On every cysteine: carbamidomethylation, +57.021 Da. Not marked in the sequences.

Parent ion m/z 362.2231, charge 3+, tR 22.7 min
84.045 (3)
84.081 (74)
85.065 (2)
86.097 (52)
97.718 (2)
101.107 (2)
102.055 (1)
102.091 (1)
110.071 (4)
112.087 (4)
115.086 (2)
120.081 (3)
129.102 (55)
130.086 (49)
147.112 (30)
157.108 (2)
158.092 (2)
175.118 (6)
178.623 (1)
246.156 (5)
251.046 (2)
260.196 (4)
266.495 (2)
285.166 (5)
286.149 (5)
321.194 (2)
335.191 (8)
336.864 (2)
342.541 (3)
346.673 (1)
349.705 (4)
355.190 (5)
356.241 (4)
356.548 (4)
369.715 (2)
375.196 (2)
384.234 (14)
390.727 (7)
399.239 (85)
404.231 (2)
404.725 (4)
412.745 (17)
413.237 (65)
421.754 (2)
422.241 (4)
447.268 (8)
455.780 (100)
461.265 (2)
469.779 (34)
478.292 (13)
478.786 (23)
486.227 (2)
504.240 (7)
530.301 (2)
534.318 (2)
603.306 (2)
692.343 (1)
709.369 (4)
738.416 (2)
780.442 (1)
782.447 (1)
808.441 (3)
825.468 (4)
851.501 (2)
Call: RELNRGVIK
Chance of being right: 98%
Calculated mass: 1083.6513 Da
Explained intensity: 68%
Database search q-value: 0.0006
From protein: Heterochromatin protein 1-binding protein 3 (HP1BP3, Q5SSJ5)
Protein's organism: Homo sapiens
Residues whose order the peaks leave open: R1-E2, L3-R5, G6-V7
What each peak is:
- 84.045: imm(E-H2O)
- 84.081: imm(K-NH3)
- 86.097: imm(L/I)
- 101.107: imm(K)
- 102.055: imm(E)
- 112.087: imm(R-NH3)
- 129.102: y1-H2O
- 130.086: y1-NH3
- 147.112: y1
- 260.196: y2
- 286.149: b2
- 335.191: b5²⁺
- 355.190: b6-NH3²⁺
- 356.548: precursor-NH3³⁺
- 384.234: internal LNR
- 404.231: b7-H2O²⁺
- 404.725: b7-NH3²⁺
- 413.237: b7²⁺
- 455.780: y8-H2O²⁺
- 461.265: b8-NH3²⁺
- 469.779: b8²⁺
- 709.369: b6-NH3
- 808.441: b7-NH3
- 825.468: b7

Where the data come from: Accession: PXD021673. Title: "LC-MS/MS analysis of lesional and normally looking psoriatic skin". Organism: Homo sapiens. Sample conditions: material: healthy skin; clinical group: healthy volunteer. Enzyme: trypsin. Spectra were acquired by HCD fragmentation; the instrument was Q Exactive.